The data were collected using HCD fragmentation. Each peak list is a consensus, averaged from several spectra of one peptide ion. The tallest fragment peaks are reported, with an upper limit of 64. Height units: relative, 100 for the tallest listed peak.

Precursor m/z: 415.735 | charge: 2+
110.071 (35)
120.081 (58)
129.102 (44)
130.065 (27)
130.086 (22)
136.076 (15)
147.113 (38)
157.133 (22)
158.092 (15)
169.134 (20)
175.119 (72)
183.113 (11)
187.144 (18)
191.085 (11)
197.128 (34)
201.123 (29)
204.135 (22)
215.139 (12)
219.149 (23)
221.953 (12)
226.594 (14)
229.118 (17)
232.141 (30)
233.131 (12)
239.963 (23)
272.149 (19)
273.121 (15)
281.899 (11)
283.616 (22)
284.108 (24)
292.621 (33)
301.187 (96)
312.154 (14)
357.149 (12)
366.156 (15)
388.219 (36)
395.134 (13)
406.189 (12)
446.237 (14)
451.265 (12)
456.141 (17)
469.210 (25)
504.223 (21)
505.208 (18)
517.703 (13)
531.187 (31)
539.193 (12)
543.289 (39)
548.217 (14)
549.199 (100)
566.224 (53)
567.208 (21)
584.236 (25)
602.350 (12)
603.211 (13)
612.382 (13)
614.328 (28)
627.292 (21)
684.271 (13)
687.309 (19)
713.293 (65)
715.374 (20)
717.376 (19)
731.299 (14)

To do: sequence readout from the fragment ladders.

With a charge of 2+, the precursor at m/z 415.735 amounts to 829.455 Da as a neutral molecule.

y ions in order from the C-terminus, measured from water plus a proton (19.018):
y1 147.113: +128.095 = K
y2 204.135: +57.022 = G
y3 301.187: +97.052 = P
y4 388.219: +87.032 = S
y6 602.350: +214.131 = possibly L/I + T
y7 717.376: +115.026 = D
MH+ - last y ion: 113.09 = L/I

The steps fix LD<214.131>SPGK, where a mass stands for residues that they leave open. L stands for leucine or isoleucine, which have the same mass.

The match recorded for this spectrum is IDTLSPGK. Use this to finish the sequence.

214.131: TL, 214.132 by calculation
Calculated mass 829.455 Da; observed 829.455 Da.

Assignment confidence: 0.99
Annotation: 301.187 -> y3 | 129.102 -> y1-H2O | 147.113 -> y1 | 388.219 -> y4 | 201.123 -> a2 | 204.135 -> y2 | 130.086 -> y1-NH3 | 717.376 -> y7 | 229.118 -> b2 | 312.154 -> b3-H2O | 602.350 -> y6